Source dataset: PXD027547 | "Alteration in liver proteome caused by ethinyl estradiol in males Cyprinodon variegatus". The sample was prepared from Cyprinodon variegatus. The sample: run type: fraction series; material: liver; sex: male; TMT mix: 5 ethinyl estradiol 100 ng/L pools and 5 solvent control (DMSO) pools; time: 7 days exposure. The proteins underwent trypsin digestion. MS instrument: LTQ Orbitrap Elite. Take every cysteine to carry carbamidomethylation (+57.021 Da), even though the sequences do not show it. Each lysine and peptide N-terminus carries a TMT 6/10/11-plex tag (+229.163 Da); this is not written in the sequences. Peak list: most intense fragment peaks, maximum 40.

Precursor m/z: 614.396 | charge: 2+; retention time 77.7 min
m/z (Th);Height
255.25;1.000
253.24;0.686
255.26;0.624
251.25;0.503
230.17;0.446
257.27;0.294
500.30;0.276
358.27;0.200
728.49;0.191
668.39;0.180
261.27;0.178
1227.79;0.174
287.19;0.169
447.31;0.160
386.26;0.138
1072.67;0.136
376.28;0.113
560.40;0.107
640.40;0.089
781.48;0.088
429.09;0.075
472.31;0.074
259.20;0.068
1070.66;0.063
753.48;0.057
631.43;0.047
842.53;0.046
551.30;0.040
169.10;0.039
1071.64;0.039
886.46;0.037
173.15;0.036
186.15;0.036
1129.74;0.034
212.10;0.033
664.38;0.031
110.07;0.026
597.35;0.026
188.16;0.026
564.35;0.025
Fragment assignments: intact tag at 230.17, a1 at 259.20, b1 at 287.19, a2 at 358.27, y1 at 376.28, b2 at 386.26, y2 at 447.31, a3 at 472.31, b3 at 500.30, y3 at 560.40, b4 at 597.35, y4 at 631.43, a5 at 640.40, b5 at 668.39, y5 at 728.49, a6 at 753.48, b6 at 781.48, y6 at 842.53, precursor at 1227.79
Candidate: GVNPAIAK (99%)
Molecular formula: C50[13C]8H100N12[15N]2O14; Source protein: Uncharacterized protein (A0A3Q2G637); Position in protein: 35-42; Protein's organism: Cyprinodon variegatus; Precursor neutral mass: 1226.777 Da; Specificity: one end was not made by the enzyme